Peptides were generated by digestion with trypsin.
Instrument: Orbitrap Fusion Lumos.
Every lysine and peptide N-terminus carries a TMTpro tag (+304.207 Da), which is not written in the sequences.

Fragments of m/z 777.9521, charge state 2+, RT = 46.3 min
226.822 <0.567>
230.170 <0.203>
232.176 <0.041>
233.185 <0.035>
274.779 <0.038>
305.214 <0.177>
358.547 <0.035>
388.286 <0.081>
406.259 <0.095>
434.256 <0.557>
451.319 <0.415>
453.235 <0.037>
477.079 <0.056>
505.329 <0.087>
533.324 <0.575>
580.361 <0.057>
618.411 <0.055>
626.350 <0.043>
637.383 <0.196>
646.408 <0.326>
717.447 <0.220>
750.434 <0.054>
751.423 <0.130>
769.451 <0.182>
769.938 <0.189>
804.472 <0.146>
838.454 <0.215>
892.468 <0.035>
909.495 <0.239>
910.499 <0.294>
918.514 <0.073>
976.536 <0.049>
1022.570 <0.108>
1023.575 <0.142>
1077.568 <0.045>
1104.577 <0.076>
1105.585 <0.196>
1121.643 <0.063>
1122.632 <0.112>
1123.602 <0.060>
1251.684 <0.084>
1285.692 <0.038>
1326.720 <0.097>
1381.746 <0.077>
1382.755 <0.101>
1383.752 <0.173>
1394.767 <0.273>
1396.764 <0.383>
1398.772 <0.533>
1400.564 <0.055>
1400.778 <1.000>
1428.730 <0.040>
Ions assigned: 451.319 (y1), 580.361 (y2), 637.383 (y3), 751.423 (y4), 838.454 (y5), 909.495 (y6), 1022.570 (y7), 1121.643 (y8), 434.256 (b1), 533.324 (b2), 646.408 (b3), 717.447 (b4), 804.472 (b5), 918.514 (b6), 1104.577 (b8), 892.468 (y6-NH3), 406.259 (a1), 505.329 (a2), 618.411 (a3), 305.214 (intact tag)
First choice: EVIASNGEK
Certainty: 99%
Molecular formula: C55[13C]14H117N13[15N]4O22
Calculated mass: 1553.8910 Da
Explained intensity: 42%
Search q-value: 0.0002
Stretches of unproven order: none